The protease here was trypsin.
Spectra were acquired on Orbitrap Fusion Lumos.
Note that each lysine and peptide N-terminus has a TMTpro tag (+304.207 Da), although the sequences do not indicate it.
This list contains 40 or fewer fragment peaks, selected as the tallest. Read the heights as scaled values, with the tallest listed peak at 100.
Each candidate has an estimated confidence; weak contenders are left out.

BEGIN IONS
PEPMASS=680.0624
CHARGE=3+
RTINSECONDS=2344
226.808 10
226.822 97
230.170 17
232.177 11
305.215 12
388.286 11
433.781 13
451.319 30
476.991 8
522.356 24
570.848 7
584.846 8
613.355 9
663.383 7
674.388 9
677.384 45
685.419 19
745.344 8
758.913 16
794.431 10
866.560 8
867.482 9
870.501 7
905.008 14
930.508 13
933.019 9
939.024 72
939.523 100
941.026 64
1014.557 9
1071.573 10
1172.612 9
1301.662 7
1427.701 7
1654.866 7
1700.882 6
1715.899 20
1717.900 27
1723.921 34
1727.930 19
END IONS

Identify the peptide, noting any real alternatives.
KQ(+0.98)TGGSGQYAK
Chance of being right: 99%

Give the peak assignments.
intact tag (305.215); b(2)^2 (433.781); y(1) (451.319); y(2) (522.356); b(6)^2 (584.846); b(7)^2 (613.355); parent-NH3^3 (674.388); b(8)^2 (677.384); y(3) (685.419); b(9)^2 (758.913); b(10)^2 (794.431); b(2) (866.560); y(5) (870.501); y(6)-H2O (939.523); y(7) (1014.557); y(8) (1071.573); y(9) (1172.612); y(10) (1301.662)